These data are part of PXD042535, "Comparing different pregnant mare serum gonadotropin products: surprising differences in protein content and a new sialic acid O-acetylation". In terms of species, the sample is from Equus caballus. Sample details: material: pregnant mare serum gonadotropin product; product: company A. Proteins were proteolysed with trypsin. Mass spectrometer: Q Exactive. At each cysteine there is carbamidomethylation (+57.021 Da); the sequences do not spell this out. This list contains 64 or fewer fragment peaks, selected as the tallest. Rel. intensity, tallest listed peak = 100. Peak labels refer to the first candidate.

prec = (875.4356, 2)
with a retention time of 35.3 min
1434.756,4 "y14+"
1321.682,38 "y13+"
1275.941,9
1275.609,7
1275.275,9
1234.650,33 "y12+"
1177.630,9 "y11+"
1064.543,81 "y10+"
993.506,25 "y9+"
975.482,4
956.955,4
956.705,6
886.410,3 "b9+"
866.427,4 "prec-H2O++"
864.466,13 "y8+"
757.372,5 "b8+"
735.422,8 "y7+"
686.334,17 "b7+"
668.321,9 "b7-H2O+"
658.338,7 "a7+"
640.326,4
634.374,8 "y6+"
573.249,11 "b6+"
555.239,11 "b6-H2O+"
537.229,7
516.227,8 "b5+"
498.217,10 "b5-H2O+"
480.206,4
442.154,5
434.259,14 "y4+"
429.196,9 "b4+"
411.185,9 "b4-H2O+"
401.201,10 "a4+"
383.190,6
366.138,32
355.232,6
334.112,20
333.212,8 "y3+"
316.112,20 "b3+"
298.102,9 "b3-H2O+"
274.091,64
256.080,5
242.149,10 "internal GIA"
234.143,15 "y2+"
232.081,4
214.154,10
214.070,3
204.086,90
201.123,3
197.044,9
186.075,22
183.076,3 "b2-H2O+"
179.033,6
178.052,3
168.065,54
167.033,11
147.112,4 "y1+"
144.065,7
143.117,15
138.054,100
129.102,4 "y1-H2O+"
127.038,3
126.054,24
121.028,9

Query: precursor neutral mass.
1748.857 Da, i.e. (m/z − 1.00728) × 2.

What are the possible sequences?
EADLSGIAEETSLTVSK
Match probability: 99%

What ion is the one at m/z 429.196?
Ion b4+ is the peak at m/z 429.196: the first 4 residues (EADL), charge 1+.

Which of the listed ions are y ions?
y1, y2, y3, y4, y6, y7, y8, y9, y10, y11, y12, y13 and y14.

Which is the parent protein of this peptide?
Serpin family A member 1 (SERPINA1, F7CYP1), residues 342 to 358.

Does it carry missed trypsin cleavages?
Zero.